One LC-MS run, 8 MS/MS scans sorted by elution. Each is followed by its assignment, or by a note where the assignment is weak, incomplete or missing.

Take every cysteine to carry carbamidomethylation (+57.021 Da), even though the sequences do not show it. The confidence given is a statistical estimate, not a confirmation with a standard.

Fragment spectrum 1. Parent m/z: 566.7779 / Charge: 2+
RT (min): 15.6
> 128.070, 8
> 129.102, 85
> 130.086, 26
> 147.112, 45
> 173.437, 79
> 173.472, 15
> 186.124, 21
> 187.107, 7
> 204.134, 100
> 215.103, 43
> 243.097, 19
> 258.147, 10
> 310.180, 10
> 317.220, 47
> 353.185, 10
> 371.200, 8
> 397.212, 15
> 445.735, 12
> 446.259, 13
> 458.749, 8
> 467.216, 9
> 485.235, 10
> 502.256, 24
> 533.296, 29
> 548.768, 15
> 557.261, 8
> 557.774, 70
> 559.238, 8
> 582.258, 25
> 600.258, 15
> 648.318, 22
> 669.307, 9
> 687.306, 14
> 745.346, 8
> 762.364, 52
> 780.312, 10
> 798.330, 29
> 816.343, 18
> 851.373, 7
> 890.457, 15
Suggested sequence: (+26)-ESKNDSELGK (prob. 80%)
Peak labels:
> 128.070, 8 "a1"
> 129.102, 85 "y1-H2O"
> 130.086, 26 "y1-NH3"
> 147.112, 45 "y1"
> 173.437, 79 "?"
> 173.472, 15 "?"
> 186.124, 21 "y2-H2O"
> 187.107, 7 "y2-NH3"
> 204.134, 100 "y2"
> 215.103, 43 "a2"
> 243.097, 19 "b2"
> 258.147, 10 "y5-H2O^2"
> 310.180, 10 "?"
> 317.220, 47 "y3"
> 353.185, 10 "b3-H2O"
> 371.200, 8 "b3"
> 397.212, 15 "?"
> 445.735, 12 "y8^2"
> 446.259, 13 "y4"
> 458.749, 8 "?"
> 467.216, 9 "b4-H2O"
> 485.235, 10 "b4"
> 502.256, 24 "?"
> 533.296, 29 "y5"
> 548.768, 15 "?"
> 557.261, 8 "?"
> 557.774, 70 "prec-H2O^2"
> 559.238, 8 "?"
> 582.258, 25 "b5-H2O"
> 600.258, 15 "b5"
> 648.318, 22 "y6"
> 669.307, 9 "?"
> 687.306, 14 "b6"
> 745.346, 8 "y7-NH3"
> 762.364, 52 "y7"
> 780.312, 10 "?"
> 798.330, 29 "b7-H2O"
> 816.343, 18 "b7"
> 851.373, 7 "?"
> 890.457, 15 "y8"

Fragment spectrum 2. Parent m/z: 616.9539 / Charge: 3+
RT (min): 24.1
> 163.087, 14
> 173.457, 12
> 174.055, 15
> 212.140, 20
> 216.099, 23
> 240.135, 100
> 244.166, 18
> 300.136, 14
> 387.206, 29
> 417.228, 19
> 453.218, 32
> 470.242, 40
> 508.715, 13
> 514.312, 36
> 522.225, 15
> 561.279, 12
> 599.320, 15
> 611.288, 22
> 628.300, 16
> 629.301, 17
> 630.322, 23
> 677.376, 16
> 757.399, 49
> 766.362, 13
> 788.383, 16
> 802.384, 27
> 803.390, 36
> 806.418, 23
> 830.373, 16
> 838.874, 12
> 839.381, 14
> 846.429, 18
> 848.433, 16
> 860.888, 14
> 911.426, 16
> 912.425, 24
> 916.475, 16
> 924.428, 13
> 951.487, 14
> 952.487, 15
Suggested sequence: KGDIIFDTDEYPNRK with a calcium ion in place of two protons (+37.947 Da); the site is not settled (prob. 40%)
Peak labels:
> 163.087, 14 "?"
> 173.457, 12 "?"
> 174.055, 15 "?"
> 212.140, 20 "?"
> 216.099, 23 "?"
> 240.135, 100 "?"
> 244.166, 18 "?"
> 300.136, 14 "?"
> 387.206, 29 "?"
> 417.228, 19 "?"
> 453.218, 32 "?"
> 470.242, 40 "?"
> 508.715, 13 "?"
> 514.312, 36 "y4"
> 522.225, 15 "b9^2"
> 561.279, 12 "?"
> 599.320, 15 "?"
> 611.288, 22 "?"
> 628.300, 16 "?"
> 629.301, 17 "?"
> 630.322, 23 "?"
> 677.376, 16 "y5"
> 757.399, 49 "?"
> 766.362, 13 "?"
> 788.383, 16 "?"
> 802.384, 27 "?"
> 803.390, 36 "?"
> 806.418, 23 "y6"
> 830.373, 16 "?"
> 838.874, 12 "?"
> 839.381, 14 "?"
> 846.429, 18 "?"
> 848.433, 16 "?"
> 860.888, 14 "y14^2"
> 911.426, 16 "?"
> 912.425, 24 "?"
> 916.475, 16 "?"
> 924.428, 13 "?"
> 951.487, 14 "?"
> 952.487, 15 "?"

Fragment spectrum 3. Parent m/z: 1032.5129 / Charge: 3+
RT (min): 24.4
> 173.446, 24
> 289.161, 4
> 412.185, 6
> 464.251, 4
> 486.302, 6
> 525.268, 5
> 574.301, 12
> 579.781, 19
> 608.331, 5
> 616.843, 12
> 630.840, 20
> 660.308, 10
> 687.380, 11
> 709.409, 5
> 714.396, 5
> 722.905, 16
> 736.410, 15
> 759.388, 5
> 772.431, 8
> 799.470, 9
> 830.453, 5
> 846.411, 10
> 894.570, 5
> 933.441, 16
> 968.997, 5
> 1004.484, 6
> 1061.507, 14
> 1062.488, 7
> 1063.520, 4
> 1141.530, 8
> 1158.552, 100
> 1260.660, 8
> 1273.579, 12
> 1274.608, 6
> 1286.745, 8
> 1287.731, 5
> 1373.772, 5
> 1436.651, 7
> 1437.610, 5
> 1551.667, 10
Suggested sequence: KIKDNHPEANIIAVDYDPGASSVNQENR as its M+1 isotope (prob. 99%)
Modified residues: none | Chemical formula: C131H208N40O47 | Theoretical neutral mass: 3093.5116 Da | Residues whose order the peaks leave open: K1-H6, P7-N10, N24-E26, N27-R28
Peak labels:
> 173.446, 24 "?"
> 289.161, 4 "y2"
> 412.185, 6 "int PEAN"
> 464.251, 4 "?"
> 486.302, 6 "?"
> 525.268, 5 "int PEANI"
> 574.301, 12 "b10^2"
> 579.781, 19 "y11^2"
> 608.331, 5 "?"
> 616.843, 12 "?"
> 630.840, 20 "b11^2"
> 660.308, 10 "y5"
> 687.380, 11 "b12^2"
> 709.409, 5 "?"
> 714.396, 5 "b13-NH3^2"
> 722.905, 16 "b13^2"
> 736.410, 15 "b6"
> 759.388, 5 "y6"
> 772.431, 8 "b14^2"
> 799.470, 9 "?"
> 830.453, 5 "?"
> 846.411, 10 "y7"
> 894.570, 5 "?"
> 933.441, 16 "y8"
> 968.997, 5 "b17^2"
> 1004.484, 6 "y9"
> 1061.507, 14 "y10"
> 1062.488, 7 "?"
> 1063.520, 4 "?"
> 1141.530, 8 "y11-NH3"
> 1158.552, 100 "y11"
> 1260.660, 8 "b11"
> 1273.579, 12 "y12"
> 1274.608, 6 "?"
> 1286.745, 8 "?"
> 1287.731, 5 "?"
> 1373.772, 5 "b12"
> 1436.651, 7 "y13"
> 1437.610, 5 "?"
> 1551.667, 10 "y14"

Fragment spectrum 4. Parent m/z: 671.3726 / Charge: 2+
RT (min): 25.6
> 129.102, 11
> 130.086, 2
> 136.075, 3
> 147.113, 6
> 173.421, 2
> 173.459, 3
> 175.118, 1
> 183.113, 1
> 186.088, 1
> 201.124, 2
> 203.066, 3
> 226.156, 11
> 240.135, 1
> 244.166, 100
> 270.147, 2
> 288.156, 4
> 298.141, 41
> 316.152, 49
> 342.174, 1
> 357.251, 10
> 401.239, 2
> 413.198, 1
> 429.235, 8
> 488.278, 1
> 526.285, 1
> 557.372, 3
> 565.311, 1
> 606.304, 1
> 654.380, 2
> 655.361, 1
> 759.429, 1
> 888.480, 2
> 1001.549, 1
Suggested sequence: (+26)-GEKLESAINNLK (prob. 35%)
Peak labels:
> 129.102, 11 "y1-H2O"
> 130.086, 2 "y1-NH3"
> 136.075, 3 "?"
> 147.113, 6 "y1"
> 173.421, 2 "?"
> 173.459, 3 "?"
> 175.118, 1 "?"
> 183.113, 1 "?"
> 186.088, 1 "?"
> 201.124, 2 "?"
> 203.066, 3 "?"
> 226.156, 11 "?"
> 240.135, 1 "?"
> 244.166, 100 "?"
> 270.147, 2 "?"
> 288.156, 4 "?"
> 298.141, 41 "?"
> 316.152, 49 "?"
> 342.174, 1 "?"
> 357.251, 10 "?"
> 401.239, 2 "?"
> 413.198, 1 "?"
> 429.235, 8 "?"
> 488.278, 1 "y4"
> 526.285, 1 "?"
> 557.372, 3 "?"
> 565.311, 1 "?"
> 606.304, 1 "?"
> 654.380, 2 "?"
> 655.361, 1 "y6-NH3"
> 759.429, 1 "y7"
> 888.480, 2 "y8"
> 1001.549, 1 "y9"

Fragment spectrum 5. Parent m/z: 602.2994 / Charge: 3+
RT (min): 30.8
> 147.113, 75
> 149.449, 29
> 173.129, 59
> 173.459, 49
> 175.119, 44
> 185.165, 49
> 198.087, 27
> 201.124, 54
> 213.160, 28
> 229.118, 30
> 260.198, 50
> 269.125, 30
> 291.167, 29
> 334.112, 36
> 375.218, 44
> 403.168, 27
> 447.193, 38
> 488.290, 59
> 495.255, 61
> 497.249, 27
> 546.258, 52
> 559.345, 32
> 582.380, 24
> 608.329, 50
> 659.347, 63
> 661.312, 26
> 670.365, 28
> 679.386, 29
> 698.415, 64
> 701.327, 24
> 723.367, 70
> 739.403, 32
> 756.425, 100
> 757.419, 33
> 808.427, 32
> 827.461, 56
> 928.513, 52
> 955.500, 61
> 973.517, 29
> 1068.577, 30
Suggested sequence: ISLM(ox)SEDSSLDIGFGSK as its M+3 isotope (prob. 75%)
Peak labels:
> 147.113, 75 "y1"
> 149.449, 29 "?"
> 173.129, 59 "a2"
> 173.459, 49 "?"
> 175.119, 44 "?"
> 185.165, 49 "?"
> 198.087, 27 "?"
> 201.124, 54 "b2"
> 213.160, 28 "?"
> 229.118, 30 "?"
> 260.198, 50 "?"
> 269.125, 30 "?"
> 291.167, 29 "y3"
> 334.112, 36 "?"
> 375.218, 44 "?"
> 403.168, 27 "?"
> 447.193, 38 "?"
> 488.290, 59 "?"
> 495.255, 61 "y5"
> 497.249, 27 "y10-NH3^2"
> 546.258, 52 "?"
> 559.345, 32 "?"
> 582.380, 24 "?"
> 608.329, 50 "?"
> 659.347, 63 "?"
> 661.312, 26 "?"
> 670.365, 28 "?"
> 679.386, 29 "?"
> 698.415, 64 "?"
> 701.327, 24 "?"
> 723.367, 70 "y7"
> 739.403, 32 "?"
> 756.425, 100 "?"
> 757.419, 33 "?"
> 808.427, 32 "?"
> 827.461, 56 "?"
> 928.513, 52 "?"
> 955.500, 61 "?"
> 973.517, 29 "?"
> 1068.577, 30 "?"

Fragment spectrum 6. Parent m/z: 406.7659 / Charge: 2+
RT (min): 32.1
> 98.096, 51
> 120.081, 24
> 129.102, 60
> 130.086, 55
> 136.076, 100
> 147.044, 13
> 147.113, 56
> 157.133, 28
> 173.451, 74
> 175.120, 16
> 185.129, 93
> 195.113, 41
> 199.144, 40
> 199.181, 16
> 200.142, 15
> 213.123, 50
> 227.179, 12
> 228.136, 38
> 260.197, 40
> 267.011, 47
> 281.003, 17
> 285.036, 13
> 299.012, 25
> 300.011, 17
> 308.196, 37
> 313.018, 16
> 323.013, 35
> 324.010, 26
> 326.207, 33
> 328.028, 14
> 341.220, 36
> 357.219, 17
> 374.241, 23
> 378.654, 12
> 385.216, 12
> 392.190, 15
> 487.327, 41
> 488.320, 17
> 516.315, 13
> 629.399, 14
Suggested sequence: (+26)-VSLLNLK (prob. 90%)
Modified residues: an acetaldehyde adduct on the N-terminus | Theoretical neutral mass: 811.5167 Da | Precursor error: +0.6 ppm | Residues whose order the peaks leave open: V1-S2
Peak labels:
> 98.096, 51 "a1"
> 120.081, 24 "?"
> 129.102, 60 "y1-H2O"
> 130.086, 55 "y1-NH3"
> 136.076, 100 "?"
> 147.044, 13 "?"
> 147.113, 56 "y1"
> 157.133, 28 "?"
> 173.451, 74 "?"
> 175.120, 16 "?"
> 185.129, 93 "a2"
> 195.113, 41 "b2-H2O"
> 199.144, 40 "?"
> 199.181, 16 "?"
> 200.142, 15 "?"
> 213.123, 50 "b2"
> 227.179, 12 "?"
> 228.136, 38 "int LN"
> 260.197, 40 "y2"
> 267.011, 47 "?"
> 281.003, 17 "?"
> 285.036, 13 "?"
> 299.012, 25 "?"
> 300.011, 17 "?"
> 308.196, 37 "b3-H2O"
> 313.018, 16 "?"
> 323.013, 35 "?"
> 324.010, 26 "?"
> 326.207, 33 "b3"
> 328.028, 14 "?"
> 341.220, 36 "int LLN"
> 357.219, 17 "y3-NH3"
> 374.241, 23 "y3"
> 378.654, 12 "?"
> 385.216, 12 "?"
> 392.190, 15 "?"
> 487.327, 41 "y4"
> 488.320, 17 "?"
> 516.315, 13 "?"
> 629.399, 14 "?"

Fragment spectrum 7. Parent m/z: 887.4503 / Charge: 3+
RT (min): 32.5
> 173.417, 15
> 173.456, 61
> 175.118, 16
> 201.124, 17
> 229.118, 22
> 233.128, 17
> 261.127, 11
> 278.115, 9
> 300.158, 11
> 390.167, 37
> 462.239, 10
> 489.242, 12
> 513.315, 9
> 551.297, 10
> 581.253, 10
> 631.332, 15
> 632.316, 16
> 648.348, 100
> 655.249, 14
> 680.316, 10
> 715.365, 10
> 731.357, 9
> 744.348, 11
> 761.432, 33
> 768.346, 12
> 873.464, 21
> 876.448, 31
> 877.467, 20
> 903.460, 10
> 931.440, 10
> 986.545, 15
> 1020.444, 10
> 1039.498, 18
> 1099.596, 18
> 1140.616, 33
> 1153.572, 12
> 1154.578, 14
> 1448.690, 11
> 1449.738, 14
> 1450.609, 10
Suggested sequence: LKSTTDNILIDEYNYDIPFTQR as its M+1 isotope (prob. 70%); LKSTTDNILLDEYNYDIPFTQR as its M+1 isotope (prob. 20%)
Leucine and isoleucine cannot be told apart here.
Peak labels, assuming the first:
> 173.417, 15 "?"
> 173.456, 61 "?"
> 175.118, 16 "y1"
> 201.124, 17 "?"
> 229.118, 22 "?"
> 233.128, 17 "?"
> 261.127, 11 "?"
> 278.115, 9 "?"
> 300.158, 11 "?"
> 390.167, 37 "?"
> 462.239, 10 "?"
> 489.242, 12 "?"
> 513.315, 9 "?"
> 551.297, 10 "y4"
> 581.253, 10 "?"
> 631.332, 15 "y5-NH3"
> 632.316, 16 "?"
> 648.348, 100 "y5"
> 655.249, 14 "?"
> 680.316, 10 "?"
> 715.365, 10 "?"
> 731.357, 9 "?"
> 744.348, 11 "?"
> 761.432, 33 "y6"
> 768.346, 12 "?"
> 873.464, 21 "b8"
> 876.448, 31 "y7"
> 877.467, 20 "?"
> 903.460, 10 "?"
> 931.440, 10 "?"
> 986.545, 15 "b9"
> 1020.444, 10 "?"
> 1039.498, 18 "?"
> 1099.596, 18 "?"
> 1140.616, 33 "?"
> 1153.572, 12 "y9"
> 1154.578, 14 "y9 M+1"
> 1448.690, 11 "?"
> 1449.738, 14 "?"
> 1450.609, 10 "?"

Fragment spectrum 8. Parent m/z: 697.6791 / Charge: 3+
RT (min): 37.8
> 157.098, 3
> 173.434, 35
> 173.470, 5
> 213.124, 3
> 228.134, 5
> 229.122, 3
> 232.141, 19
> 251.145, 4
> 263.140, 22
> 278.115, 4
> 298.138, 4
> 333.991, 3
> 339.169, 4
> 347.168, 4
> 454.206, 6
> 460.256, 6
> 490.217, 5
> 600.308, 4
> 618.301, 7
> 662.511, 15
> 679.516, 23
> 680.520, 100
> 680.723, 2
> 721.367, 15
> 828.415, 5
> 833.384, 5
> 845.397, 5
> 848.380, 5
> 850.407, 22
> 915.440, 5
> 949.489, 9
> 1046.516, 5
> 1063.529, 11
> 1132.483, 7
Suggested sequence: QNIDFPEALNVENFLDGR (prob. 80%); QNIDFPEALNVENFLN(deam)GR (prob. 10%)
More than one peptide fits the precursor and some of the fragments.
Peak labels, assuming the first:
> 157.098, 3 "?"
> 173.434, 35 "?"
> 173.470, 5 "?"
> 213.124, 3 "?"
> 228.134, 5 "?"
> 229.122, 3 "?"
> 232.141, 19 "y2"
> 251.145, 4 "?"
> 263.140, 22 "?"
> 278.115, 4 "?"
> 298.138, 4 "?"
> 333.991, 3 "?"
> 339.169, 4 "b3-NH3"
> 347.168, 4 "y3"
> 454.206, 6 "?"
> 460.256, 6 "y4"
> 490.217, 5 "?"
> 600.308, 4 "?"
> 618.301, 7 "b5"
> 662.511, 15 "?"
> 679.516, 23 "?"
> 680.520, 100 "?"
> 680.723, 2 "?"
> 721.367, 15 "y6"
> 828.415, 5 "?"
> 833.384, 5 "y7-NH3"
> 845.397, 5 "?"
> 848.380, 5 "?"
> 850.407, 22 "y7"
> 915.440, 5 "b8"
> 949.489, 9 "y8"
> 1046.516, 5 "y9-NH3"
> 1063.529, 11 "y9"
> 1132.483, 7 "?"

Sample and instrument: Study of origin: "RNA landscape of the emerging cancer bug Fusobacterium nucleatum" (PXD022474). Sample organism: Fusobacterium nucleatum subsp. nucleatum ATCC 23726. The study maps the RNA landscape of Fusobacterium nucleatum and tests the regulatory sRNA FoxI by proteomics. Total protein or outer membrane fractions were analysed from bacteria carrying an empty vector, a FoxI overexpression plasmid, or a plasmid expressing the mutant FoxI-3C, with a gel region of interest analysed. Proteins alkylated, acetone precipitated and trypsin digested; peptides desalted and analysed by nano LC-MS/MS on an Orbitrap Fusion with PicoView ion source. Conditions of this sample: strain: ATCC 23726. Digest: trypsin. Note that the data were acquired on Orbitrap Fusion with HCD fragmentation.